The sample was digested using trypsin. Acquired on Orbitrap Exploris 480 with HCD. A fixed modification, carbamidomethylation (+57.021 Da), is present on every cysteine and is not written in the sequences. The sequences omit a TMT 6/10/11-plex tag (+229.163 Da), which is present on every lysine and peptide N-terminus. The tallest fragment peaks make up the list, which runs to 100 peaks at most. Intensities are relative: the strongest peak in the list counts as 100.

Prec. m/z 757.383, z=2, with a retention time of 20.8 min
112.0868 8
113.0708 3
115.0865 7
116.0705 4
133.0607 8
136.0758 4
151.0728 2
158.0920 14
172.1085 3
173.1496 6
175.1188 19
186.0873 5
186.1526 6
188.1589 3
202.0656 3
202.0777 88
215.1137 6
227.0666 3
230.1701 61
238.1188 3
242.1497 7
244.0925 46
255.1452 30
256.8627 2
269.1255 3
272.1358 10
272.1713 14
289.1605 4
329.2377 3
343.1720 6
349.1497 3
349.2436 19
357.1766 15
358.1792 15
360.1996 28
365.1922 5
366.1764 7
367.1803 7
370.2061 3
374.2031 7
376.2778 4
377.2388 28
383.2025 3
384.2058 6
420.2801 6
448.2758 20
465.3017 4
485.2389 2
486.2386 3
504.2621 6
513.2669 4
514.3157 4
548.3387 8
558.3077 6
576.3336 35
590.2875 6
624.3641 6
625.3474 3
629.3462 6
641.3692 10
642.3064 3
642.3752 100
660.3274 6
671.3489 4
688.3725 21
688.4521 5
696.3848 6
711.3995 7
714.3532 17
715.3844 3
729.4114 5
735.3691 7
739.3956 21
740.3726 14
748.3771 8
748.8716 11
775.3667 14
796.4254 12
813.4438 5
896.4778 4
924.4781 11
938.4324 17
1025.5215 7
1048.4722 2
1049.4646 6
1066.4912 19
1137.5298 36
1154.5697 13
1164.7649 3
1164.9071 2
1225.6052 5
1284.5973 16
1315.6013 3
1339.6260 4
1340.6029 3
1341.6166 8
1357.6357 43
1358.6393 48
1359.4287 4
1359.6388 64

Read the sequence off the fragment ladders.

With a charge of 2+, the precursor at m/z 757.383 amounts to 1512.751 Da as a neutral molecule.

y series read C-terminus first; origin at water plus a proton (19.018):
y1 175.1188: +156.1010 = R
y ion 289.1605: +114.0417 = a mass that would fit N, or G + G
y ion 360.1996: +71.0391 = A
y ion 590.2875: +230.0879 = possibly E + T
y ion 775.3667: +185.0792 = possibly A + N, or G + Q
y ion 938.4324: +163.0657 = Y
y ion 1066.4912: +128.0588 = Q
y ion 1137.5298: +71.0386 = A
Intact peptide (MH+) less the final y ion: 376.23 = F with the terminal +229.16

With a proton (1.007) as the starting point, the b ladder from the N-terminus reads:
b1 377.2388: +376.2315 = F with the terminal +229.16
b2 448.2758: +71.0370 = A
b3 576.3336: +128.0578 = Q
b4 739.3956: +163.0620 = Y
b5 796.4254: +57.0298 = G
b6 924.4781: +128.0527 = Q
b7 1025.5215: +101.0434 = T
b8 1154.5697: +129.0482 = E
b9 1225.6052: +71.0355 = A
Delta mass, final b ion to full peptide (MH+ minus water): 270.14 = possibly N + R

Sequence with mass gaps: FAQYGQTEA[114.0417]R.

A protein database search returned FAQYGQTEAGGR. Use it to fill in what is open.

The gap of 114.0417 is GG, calculated 114.043.
The peptide's calculated mass is 1512.752 Da.

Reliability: 99%
Annotation:
112.09  R-NH3 immonium
136.08  Y immonium
158.09  y1-NH3
175.12  y1
186.09  int AGG
215.11  y2-NH3
230.17  intact tag
272.14  y3-NH3
289.16  y3
343.17  y4-NH3
349.15  int QYG
349.24  a1
360.20  y4
377.24  b1
420.28  a2
448.28  b2
548.34  a3
576.33  b3
590.29  y6
711.40  a4
739.40  b4
748.38  prec-H2O++
748.87  prec-NH3++
775.37  y8
796.43  b5
896.48  a6
924.48  b6
938.43  y9
1025.52  b7
1048.47  y10-H2O
1049.46  y10-NH3
1066.49  y10
1137.53  y11
1154.57  b8
1225.61  b9